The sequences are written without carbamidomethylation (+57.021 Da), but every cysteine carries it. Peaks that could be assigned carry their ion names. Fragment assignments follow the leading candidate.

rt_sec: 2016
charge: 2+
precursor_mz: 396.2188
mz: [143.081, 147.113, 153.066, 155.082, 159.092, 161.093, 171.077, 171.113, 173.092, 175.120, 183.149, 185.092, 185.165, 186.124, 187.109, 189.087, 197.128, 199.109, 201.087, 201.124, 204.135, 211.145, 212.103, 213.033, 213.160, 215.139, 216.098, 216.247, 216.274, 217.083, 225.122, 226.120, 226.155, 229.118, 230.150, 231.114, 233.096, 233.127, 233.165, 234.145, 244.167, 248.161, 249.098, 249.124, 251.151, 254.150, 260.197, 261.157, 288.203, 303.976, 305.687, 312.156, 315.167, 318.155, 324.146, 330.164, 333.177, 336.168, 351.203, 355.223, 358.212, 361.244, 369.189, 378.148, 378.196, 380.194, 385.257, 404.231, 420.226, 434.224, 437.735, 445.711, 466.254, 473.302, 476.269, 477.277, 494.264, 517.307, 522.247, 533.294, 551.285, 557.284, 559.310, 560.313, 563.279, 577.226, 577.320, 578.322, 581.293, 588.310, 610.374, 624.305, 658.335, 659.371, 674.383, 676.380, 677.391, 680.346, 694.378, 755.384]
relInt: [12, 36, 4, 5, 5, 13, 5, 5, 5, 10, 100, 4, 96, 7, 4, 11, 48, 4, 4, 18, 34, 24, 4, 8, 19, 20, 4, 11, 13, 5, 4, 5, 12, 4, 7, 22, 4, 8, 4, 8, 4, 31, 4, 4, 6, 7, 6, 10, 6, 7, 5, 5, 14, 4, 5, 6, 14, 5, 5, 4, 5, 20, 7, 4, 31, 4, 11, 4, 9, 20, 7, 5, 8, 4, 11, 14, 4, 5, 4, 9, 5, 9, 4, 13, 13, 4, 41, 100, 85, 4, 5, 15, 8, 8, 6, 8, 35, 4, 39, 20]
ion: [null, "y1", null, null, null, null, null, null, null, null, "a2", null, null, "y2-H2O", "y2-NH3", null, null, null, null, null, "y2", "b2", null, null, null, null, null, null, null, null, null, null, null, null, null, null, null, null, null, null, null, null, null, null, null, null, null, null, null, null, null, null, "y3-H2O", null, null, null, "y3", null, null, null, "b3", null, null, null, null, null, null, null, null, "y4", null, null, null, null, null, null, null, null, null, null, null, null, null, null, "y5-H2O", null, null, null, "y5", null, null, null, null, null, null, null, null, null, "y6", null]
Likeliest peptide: PIFTEGK (confident, 99%)
Modified residues: none
Theoretical neutral mass: 790.4225 Da
Precursor mass error: +0.7 ppm
Cleavages seen: 6 of 6
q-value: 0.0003
Order taken from the database: none

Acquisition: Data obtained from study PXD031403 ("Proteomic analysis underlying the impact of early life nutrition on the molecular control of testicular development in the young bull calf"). The sample was obtained from Bos taurus. Sample details: material: testes parenchyma. Proteins were digested with trypsin. Run on Q Exactive, fragmented with HCD.